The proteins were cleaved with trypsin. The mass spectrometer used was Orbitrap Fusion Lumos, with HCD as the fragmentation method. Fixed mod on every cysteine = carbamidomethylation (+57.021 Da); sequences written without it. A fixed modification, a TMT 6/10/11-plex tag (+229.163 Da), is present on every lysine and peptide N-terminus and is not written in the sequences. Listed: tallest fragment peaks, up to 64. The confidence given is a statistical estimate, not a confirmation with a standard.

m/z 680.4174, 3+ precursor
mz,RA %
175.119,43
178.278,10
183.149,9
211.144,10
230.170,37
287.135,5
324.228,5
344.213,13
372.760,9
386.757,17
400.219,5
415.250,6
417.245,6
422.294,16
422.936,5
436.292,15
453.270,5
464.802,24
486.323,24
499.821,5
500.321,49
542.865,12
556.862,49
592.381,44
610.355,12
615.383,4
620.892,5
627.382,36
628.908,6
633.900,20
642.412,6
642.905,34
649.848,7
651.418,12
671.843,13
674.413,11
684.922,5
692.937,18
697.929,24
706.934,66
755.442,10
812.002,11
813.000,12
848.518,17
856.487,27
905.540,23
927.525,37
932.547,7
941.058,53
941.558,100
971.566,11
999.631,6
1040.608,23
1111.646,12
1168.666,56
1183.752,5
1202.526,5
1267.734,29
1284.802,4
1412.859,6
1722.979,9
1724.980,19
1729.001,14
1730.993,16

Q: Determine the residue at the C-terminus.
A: Arginine [R].

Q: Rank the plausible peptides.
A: {"NAKVGALATQPLLER": "high"}

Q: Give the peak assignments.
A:
- 175.119: y1
- 417.245: y3
- 627.382: y5
- 755.442: y6
- 856.487: y7
- 927.525: y8
- 1040.608: y9
- 1111.646: y10
- 1168.666: y11
- 1267.734: y12
- 813.000: y13++
- 848.518: y14++
- 344.213: b1
- 415.250: b2
- 386.757: b3++
- 436.292: b4++
- 464.802: b5++
- 999.631: b6
- 500.321: b6++
- 556.862: b7++
- 1183.752: b8
- 592.381: b8++
- 1284.802: b9
- 642.905: b9++
- 1412.859: b10
- 706.934: b10++
- 812.002: b12++
- 287.135: y2-NH3
- 400.219: y3-NH3
- 610.355: y5-NH3
- 633.900: b9-H2O++
- 697.929: b10-H2O++
- 674.413: p-H2O+++
- 183.149: internal-PL-CO
- 211.144: internal-PL
- 324.228: internal-PLL
- 453.270: internal-PLLE
- 230.170: cleaved tag